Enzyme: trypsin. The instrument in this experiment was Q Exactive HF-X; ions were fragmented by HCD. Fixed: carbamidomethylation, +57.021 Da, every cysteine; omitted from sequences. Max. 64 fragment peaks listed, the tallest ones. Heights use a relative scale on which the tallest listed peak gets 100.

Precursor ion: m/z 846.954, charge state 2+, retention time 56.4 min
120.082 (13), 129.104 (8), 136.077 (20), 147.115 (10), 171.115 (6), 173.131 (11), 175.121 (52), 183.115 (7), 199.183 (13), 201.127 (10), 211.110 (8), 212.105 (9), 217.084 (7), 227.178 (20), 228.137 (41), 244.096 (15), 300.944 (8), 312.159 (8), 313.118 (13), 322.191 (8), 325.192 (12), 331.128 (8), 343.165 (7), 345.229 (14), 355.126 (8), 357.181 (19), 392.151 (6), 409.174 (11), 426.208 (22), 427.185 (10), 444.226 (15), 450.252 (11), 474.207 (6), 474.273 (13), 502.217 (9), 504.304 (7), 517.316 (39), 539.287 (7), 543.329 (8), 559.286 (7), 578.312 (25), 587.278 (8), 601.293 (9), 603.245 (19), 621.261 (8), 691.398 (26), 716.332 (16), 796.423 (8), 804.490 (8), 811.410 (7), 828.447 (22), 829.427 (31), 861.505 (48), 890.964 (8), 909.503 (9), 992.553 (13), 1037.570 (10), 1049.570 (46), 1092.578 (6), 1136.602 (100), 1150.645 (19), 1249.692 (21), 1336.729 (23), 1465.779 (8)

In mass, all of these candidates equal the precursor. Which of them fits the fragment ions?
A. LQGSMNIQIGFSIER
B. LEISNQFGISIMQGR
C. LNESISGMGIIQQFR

Selected: C, LNESISGMGIIQQFR. b and y ions matched: 1 for A, 2 for B and 13 for C.

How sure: 0.99
Identified fragments: y10 = 1136.602, y1 = 175.121, y7 = 861.505, y9 = 1049.570, b2 = 228.137, y5 = 691.398, y4 = 578.312, y12 = 1336.729, b4-H2O = 426.208, y11 = 1249.692, internal-II = 227.178, b3 = 357.181, internal-NE = 244.096, Imm-F = 120.082, y8 = 992.553, internal-NES-H2O = 313.118, internal-II-CO = 199.183, y3 = 450.252, internal-SI-CO = 173.131, internal-SI = 201.127, b4-NH3 = 427.185, y13 = 1465.779, y6 = 804.490, y2 = 322.191, internal-NES = 331.128, b2-NH3 = 211.110, internal-SI-H2O = 183.115, b5-H2O = 539.287, internal-ES = 217.084, internal-GI = 171.115